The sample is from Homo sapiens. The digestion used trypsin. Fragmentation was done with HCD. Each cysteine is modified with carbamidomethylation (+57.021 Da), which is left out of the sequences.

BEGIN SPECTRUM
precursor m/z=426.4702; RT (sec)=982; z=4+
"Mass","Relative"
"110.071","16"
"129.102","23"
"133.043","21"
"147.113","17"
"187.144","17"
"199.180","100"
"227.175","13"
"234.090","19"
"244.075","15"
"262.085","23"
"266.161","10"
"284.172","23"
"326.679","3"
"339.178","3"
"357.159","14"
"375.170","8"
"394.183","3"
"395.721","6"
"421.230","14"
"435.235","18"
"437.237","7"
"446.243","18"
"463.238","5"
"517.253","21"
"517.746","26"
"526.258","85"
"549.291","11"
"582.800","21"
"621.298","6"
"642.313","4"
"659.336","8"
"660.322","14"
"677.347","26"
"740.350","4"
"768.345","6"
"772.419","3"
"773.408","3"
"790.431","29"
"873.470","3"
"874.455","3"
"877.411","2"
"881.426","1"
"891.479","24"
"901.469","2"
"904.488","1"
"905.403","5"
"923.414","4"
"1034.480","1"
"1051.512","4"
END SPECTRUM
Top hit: KFGGSLSTICPRDHK (prob. 90%)
Calculated monoisotopic mass: 1701.8621 Da
Error: -6.1 ppm
From protein: E3 ubiquitin-protein ligase TRIM39 (TRIM39, Q9HCM9)
Organism: Homo sapiens
Neutral mass: 1701.852 Da
What each peak is: imm. H 110.071, y1-H2O 129.102, imm. C(cam) 133.043, y1 147.113, y2 284.172, y5++ 326.679, b7++ 339.178, b9-H2O++ 437.237, b9++ 446.243, y7++ 463.238, b10-H2O++ 517.253, b10-NH3++ 517.746, b10++ 526.258, b7-H2O 659.336, b7-NH3 660.322, b7 677.347, b9-H2O 873.470, b9-NH3 874.455, b9 891.479, b10-NH3 1034.480, b10 1051.512